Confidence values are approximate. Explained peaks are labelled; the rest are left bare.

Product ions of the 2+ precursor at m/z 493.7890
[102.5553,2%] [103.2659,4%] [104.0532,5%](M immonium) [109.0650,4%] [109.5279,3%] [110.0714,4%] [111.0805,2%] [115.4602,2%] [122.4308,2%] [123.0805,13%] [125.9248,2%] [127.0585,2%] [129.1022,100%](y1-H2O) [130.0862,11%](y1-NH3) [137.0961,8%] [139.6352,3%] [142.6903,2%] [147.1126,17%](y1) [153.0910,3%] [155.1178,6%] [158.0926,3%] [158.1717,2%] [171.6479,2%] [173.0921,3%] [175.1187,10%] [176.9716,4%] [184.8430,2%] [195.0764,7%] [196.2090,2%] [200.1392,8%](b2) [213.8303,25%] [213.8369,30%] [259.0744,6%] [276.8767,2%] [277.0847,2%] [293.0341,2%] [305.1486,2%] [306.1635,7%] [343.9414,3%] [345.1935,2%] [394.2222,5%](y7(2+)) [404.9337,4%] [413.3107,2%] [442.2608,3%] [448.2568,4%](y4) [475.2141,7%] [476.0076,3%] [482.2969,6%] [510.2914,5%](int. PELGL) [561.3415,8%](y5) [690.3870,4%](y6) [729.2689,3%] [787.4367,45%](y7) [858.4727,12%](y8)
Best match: KAPELGLMK [99%]
Mods: none; Chemical formula: C44H79N11O12S; Calculated monoisotopic mass: 985.5630 Da; Precursor error: +0.4 ppm; Cleavages seen: 6 of 8; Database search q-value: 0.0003; Protein match: Glucose-1-phosphate adenylyltransferase (glgC, P52415); Organism: Synechocystis sp.

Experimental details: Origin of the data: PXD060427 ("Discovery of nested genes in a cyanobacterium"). Taxon: Synechocystis sp. PCC 6803. Experimental condition: strain: PCC 6803 wild type; material: cells; genotype: wild type carrying rhamnose-inducible FLAG-tagged protein plasmid; medium: CD medium, high-density cultivation; time: 24 h after rhamnose induction; extract: anti-FLAG co-immunoprecipitation eluate. Digested with trypsin. Measured on Q Exactive HF. The peak lists were processed by MaxQuant, which moves fragments of known charge to their 1+ m/z.